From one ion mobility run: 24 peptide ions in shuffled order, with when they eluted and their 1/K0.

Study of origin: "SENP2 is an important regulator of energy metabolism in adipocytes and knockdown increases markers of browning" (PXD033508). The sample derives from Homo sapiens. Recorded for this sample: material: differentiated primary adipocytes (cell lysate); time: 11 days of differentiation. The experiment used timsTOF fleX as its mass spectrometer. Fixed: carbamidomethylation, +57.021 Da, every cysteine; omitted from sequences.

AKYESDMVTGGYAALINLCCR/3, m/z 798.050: 54.5 min, 1/K0 1.025
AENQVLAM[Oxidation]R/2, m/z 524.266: 6.1 min, 1/K0 0.827
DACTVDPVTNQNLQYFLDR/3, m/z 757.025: 58.9 min, 1/K0 0.880
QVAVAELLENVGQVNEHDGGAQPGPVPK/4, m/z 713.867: 56.2 min, 1/K0 0.943
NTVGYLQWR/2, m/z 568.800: 36.4 min, 1/K0 0.865
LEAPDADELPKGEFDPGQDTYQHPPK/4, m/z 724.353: 31.6 min, 1/K0 0.980
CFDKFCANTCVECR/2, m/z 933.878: 18.8 min, 1/K0 1.072
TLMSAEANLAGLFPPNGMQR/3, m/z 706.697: 66.9 min, 1/K0 0.912
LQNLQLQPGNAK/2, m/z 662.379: 16.5 min, 1/K0 0.941
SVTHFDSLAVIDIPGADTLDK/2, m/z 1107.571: 57.0 min, 1/K0 1.210
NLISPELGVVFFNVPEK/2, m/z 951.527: 78.1 min, 1/K0 1.121
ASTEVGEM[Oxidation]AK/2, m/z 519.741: 4.1 min, 1/K0 0.787
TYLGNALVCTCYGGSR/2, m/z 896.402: 36.3 min, 1/K0 1.068
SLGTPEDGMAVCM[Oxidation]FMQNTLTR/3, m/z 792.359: 63.9 min, 1/K0 0.951
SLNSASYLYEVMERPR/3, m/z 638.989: 48.4 min, 1/K0 0.871
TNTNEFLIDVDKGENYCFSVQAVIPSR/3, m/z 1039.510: 62.7 min, 1/K0 1.030
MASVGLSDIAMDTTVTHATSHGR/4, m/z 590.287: 35.4 min, 1/K0 0.844
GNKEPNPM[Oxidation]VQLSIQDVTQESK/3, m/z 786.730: 31.5 min, 1/K0 0.897
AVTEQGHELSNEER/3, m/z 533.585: 5.5 min, 1/K0 0.784
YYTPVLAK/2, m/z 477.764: 21.0 min, 1/K0 0.835
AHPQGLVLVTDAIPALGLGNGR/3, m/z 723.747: 64.7 min, 1/K0 0.879
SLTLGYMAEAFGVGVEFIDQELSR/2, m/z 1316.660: 81.7 min, 1/K0 1.321
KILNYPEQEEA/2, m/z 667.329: 18.6 min, 1/K0 0.925
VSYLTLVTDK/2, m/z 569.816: 41.6 min, 1/K0 0.877